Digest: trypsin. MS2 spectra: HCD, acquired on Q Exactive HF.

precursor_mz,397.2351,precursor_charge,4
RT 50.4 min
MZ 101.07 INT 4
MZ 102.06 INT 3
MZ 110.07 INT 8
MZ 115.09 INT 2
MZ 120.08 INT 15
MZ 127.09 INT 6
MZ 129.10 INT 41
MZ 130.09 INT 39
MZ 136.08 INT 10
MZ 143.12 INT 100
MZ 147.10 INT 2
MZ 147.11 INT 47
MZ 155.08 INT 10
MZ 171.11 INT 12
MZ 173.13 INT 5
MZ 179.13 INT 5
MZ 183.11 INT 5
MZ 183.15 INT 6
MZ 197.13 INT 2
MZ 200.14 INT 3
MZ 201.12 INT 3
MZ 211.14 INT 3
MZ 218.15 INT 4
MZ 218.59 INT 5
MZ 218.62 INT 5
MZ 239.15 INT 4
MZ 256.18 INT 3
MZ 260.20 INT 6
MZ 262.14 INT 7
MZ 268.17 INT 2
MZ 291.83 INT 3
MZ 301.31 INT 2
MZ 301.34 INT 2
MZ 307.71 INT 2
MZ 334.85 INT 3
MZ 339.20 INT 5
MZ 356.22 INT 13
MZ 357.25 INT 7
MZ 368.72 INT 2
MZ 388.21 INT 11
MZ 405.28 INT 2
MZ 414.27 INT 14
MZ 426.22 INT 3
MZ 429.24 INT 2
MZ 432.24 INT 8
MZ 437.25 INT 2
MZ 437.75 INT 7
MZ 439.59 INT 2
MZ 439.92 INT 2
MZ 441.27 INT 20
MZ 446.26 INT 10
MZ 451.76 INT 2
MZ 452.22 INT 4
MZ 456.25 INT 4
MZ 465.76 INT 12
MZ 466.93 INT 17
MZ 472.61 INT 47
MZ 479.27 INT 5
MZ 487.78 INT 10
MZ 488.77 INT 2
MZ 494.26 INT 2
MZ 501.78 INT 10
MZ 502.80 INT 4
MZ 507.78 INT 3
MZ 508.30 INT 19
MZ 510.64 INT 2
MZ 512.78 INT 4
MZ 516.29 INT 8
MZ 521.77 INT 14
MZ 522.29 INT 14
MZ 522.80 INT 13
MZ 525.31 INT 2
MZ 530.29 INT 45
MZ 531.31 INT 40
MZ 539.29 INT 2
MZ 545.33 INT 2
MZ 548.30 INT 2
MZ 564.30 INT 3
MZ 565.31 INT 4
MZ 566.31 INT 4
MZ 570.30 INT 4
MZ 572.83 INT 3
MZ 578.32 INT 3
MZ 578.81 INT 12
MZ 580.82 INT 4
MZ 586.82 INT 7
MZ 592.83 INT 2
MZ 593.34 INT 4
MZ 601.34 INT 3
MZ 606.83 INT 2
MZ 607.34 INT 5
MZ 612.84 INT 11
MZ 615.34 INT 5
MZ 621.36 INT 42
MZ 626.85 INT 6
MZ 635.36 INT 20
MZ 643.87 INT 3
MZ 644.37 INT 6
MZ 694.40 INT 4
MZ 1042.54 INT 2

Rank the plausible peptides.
{"GIVRAIRDYQGPLK": "99%"}

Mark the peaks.
y1	147.11
y2	260.20
y3	357.25
y3^2	179.13
y4	414.27
y10^2	580.82
y11^3	439.59
y12^3	472.61
b2	171.11
b7^3	256.18
b8^2	441.27
b9^2	522.80
b10^2	586.82
b11^2	615.34
y1-H2O	129.10
y1-NH3	130.09
y5-NH3	525.31
b10-NH3^2	578.32
b11-NH3^2	606.83
a2	143.12
internal GPL	268.17
imm(Q)	101.07
imm(Y)	136.08
y11^3 M+1	439.92

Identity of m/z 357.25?
Ion y3 is the peak at m/z 357.25: the last 3 residues (PLK), charge 1+.

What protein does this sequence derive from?
ATP-citrate synthase (Acly, Q91V92), residues 356 to 369.

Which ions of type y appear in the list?
y1, y2, y3, y4, y10, y11 and y12.

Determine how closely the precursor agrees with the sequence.
The mass error is +0.8 ppm, as the calculated m/z is 397.2348.